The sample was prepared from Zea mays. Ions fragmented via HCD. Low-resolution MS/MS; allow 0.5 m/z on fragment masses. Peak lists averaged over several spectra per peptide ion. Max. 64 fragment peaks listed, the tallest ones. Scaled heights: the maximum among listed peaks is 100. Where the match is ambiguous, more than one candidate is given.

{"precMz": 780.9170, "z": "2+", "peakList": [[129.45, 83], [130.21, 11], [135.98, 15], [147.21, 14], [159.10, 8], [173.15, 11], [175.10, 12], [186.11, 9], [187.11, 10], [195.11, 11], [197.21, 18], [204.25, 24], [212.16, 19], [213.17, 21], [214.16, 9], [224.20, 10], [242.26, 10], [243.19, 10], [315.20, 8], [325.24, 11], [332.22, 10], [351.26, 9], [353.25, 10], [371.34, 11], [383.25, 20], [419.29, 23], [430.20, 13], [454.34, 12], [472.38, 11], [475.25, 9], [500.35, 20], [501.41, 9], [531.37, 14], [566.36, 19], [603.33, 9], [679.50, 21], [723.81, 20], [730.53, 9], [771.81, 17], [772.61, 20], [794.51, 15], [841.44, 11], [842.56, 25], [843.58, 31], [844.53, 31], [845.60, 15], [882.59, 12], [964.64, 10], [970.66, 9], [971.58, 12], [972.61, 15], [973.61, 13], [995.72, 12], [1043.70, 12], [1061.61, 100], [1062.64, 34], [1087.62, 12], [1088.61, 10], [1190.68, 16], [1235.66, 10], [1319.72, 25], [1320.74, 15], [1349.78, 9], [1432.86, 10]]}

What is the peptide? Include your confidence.
KIEEPGLDIFSQGK
How sure: 0.99
Lower-ranked matches: -

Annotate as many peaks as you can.
147.21 = y1 | 186.11 = y2-H2O | 204.25 = y2 | 224.20 = b2-H2O | 242.26 = b2 | 315.20 = y3-NH3 | 332.22 = y3 | 353.25 = b3-H2O | 371.34 = b3 | 419.29 = y4 | 454.34 = y8²⁺ | 472.38 = a4 | 500.35 = b4 | 501.41 = b4 M+1 | 531.37 = y10²⁺ | 566.36 = y5 | 679.50 = y6 | 794.51 = y7 | 882.59 = b8 | 964.64 = y9 | 995.72 = b9 | 1061.61 = y10 | 1062.64 = y10 M+1 | 1190.68 = y11 | 1319.72 = y12 | 1320.74 = y12 M+1 | 1432.86 = y13

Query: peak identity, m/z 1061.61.
m/z 1061.61 corresponds to y10, i.e. the last 10 residues (PGLDIFSQGK), charge 1+.

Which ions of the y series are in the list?
y1, y2, y3, y4, y5, y6, y7, y8, y9, y10, y11, y12 and y13.

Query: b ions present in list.
b2, b3, b4, b8 and b9.

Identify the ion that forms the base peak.
Identity of m/z 1061.61: y10 - the last 10 residues (PGLDIFSQGK), charge 1+.